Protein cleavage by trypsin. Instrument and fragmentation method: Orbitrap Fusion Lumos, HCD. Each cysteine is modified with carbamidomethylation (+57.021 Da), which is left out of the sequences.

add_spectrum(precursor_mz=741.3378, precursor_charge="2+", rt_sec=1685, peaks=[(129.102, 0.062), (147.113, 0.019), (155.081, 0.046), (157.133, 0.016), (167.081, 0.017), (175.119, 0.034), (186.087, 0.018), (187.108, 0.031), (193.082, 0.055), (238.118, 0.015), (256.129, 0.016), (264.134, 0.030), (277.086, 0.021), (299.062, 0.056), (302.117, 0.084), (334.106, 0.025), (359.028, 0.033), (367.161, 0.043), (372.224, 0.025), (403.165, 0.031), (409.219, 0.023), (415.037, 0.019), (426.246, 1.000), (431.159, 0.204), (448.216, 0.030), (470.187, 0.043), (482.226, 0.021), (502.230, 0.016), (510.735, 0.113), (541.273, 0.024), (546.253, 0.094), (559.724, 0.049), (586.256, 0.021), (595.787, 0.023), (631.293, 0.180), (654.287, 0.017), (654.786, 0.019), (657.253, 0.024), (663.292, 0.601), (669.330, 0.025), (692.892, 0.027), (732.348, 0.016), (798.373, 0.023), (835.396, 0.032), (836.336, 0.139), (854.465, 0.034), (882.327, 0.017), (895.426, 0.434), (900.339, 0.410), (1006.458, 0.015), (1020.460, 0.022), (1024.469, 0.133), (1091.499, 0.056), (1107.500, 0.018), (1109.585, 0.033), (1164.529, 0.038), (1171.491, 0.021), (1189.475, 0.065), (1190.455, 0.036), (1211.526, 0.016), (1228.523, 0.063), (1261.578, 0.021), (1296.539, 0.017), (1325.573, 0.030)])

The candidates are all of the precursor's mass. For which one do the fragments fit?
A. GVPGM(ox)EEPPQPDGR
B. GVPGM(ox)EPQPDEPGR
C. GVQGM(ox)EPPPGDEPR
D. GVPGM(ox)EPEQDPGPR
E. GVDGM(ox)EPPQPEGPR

Candidate D. Ion matches (b and y): 10 for A, 10 for B, 3 for C, 12 for D and 3 for E.

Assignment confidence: secure, 99%
Explained peaks:
a2	129.10
int(PG)	155.08
y1	175.12
int(M(ox)E)	277.09
int(PGM(ox))	302.12
int(GM(ox)E)	334.11
int(DPGP)	367.16
y4-NH3	409.22
y4	426.25
int(PGM(ox)E)	431.16
y8^2	448.22
int(PEQD)	470.19
y5	541.27
y10^2	586.26
y12-CH4SO^2	631.29
y12-H2O^2	654.29
y12-H2O^2 M+1	654.79
int(PGM(ox)EPE)	657.25
y12^2	663.29
y6	669.33
y7	798.37
y8	895.43
y9-H2O	1006.46
y9	1024.47
y10-CH4SO	1107.50
y11-CH4SO	1164.53
y11	1228.52
y12-CH4SO	1261.58
y12	1325.57